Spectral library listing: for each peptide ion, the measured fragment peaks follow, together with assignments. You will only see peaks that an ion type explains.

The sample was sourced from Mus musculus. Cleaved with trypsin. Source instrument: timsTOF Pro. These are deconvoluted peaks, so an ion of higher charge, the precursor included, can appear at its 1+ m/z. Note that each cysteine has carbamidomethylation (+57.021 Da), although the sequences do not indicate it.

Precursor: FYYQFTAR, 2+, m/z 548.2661
	m/z 785.394; i 100.0; id y6+
	m/z 622.330; i 47.1; id y5+
	m/z 948.459; i 28.4; id y7+
	m/z 494.270; i 24.9; id y4+
	m/z 283.143; i 14.1; id a2+
	m/z 605.304; i 8.0; id y5-NH3+
	m/z 768.368; i 7.4; id y6-NH3+
	m/z 347.203; i 4.2; id y3+
	m/z 311.139; i 2.0; id b2+
	m/z 767.388; i 1.6; id y6-H2O+
	m/z 474.198; i 1.5; id b3+
Est. probability: 0.99